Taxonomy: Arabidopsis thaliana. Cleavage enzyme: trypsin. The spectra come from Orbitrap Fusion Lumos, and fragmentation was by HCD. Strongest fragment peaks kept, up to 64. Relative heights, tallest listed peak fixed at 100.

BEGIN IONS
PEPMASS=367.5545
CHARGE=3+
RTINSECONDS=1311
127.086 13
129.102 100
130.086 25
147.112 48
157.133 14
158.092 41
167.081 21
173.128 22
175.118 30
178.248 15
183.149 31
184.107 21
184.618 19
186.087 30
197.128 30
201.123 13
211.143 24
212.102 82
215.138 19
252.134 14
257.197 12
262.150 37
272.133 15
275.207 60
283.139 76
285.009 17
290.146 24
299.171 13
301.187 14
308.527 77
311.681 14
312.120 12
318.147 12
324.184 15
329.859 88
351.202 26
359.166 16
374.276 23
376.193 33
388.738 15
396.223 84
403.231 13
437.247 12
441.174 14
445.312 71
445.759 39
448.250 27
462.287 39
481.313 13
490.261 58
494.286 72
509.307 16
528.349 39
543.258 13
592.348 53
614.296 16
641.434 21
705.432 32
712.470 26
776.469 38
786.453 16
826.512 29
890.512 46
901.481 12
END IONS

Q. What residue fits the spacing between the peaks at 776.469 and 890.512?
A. The residue matching the gap of 114.043 is asparagine (N), residue mass 114.043.

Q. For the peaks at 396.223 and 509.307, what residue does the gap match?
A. That is a gap of 113.084, so it matches leucine or isoleucine (L/I) (residue mass 113.084).

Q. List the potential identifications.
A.
* LPNAIM[Oxidation]AVKK, very high

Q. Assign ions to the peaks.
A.
y1-H2O+: 129.102
y1-NH3+: 130.086
y1+: 147.112
a2+: 183.149
b2+: 211.143
y2-H2O+: 257.197
y2+: 275.207
internal PNA: 283.139
internal NAI: 299.171
internal M[Oxidation]AV: 318.147
y9+++: 329.859
y3+: 374.276
y7++: 388.738
b4+: 396.223
y8-NH3++: 437.247
y4+: 445.312
y8++: 445.759
y9-CH4SO++: 462.287
a5+: 481.313
y9++: 494.286
b5+: 509.307
y5-CH4SO+: 528.349
internal PNAIM[Oxidation]: 543.258
y5+: 592.348
internal PNAIM[Oxidation]A: 614.296
y6-CH4SO+: 641.434
y6+: 705.432
y7-CH4SO+: 712.470
y7+: 776.469
y8-CH4SO+: 826.512
y8+: 890.512